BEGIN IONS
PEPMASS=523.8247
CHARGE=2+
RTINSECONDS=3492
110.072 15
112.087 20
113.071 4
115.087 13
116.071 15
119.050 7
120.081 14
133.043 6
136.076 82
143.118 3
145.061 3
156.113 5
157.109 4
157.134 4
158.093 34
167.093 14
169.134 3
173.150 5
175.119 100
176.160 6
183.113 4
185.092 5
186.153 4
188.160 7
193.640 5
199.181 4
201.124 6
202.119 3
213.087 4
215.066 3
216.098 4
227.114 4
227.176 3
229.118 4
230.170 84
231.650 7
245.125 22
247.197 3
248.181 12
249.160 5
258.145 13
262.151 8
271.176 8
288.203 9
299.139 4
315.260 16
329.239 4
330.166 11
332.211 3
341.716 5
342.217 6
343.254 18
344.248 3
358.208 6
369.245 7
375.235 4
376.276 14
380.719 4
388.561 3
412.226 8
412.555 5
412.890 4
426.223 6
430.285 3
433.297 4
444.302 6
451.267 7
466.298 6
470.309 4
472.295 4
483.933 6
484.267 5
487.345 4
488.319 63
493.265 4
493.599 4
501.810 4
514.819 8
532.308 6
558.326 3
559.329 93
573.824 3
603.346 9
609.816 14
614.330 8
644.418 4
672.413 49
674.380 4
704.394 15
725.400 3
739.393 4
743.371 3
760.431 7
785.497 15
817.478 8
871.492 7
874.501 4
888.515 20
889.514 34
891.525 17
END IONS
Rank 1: [TMT6plex]-ITDLLSR
How sure: 0.60
Alternatives: [TMT6plex]-LTDLLSR - 0.40
These differ only by I and L, which have the same mass.
Labelled peaks (first sequence):
- imm R-NH3, 112.087
- y1-H2O, 157.109
- y1-NH3, 158.093
- y1, 175.119
- intact tag, 230.170
- y2-NH3, 245.125
- y2, 262.151
- a1, 315.260
- int(TDL), 330.166
- b1, 343.254
- y3-NH3, 358.208
- y3, 375.235
- b2, 444.302
- y4-H2O, 470.309
- y4, 488.319
- prec-H2O²⁺, 514.819
- b3, 559.329
- y5, 603.346
- a4, 644.418
- b4, 672.413
- y6, 704.394
- b5, 785.497

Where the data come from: Material from Synechococcus elongatus PCC 7942 = FACHB-805 was analysed. Conditions of this sample: strain: PCC 7942. Digestion of the proteins employed trypsin. MS/MS acquired on Q Exactive HF.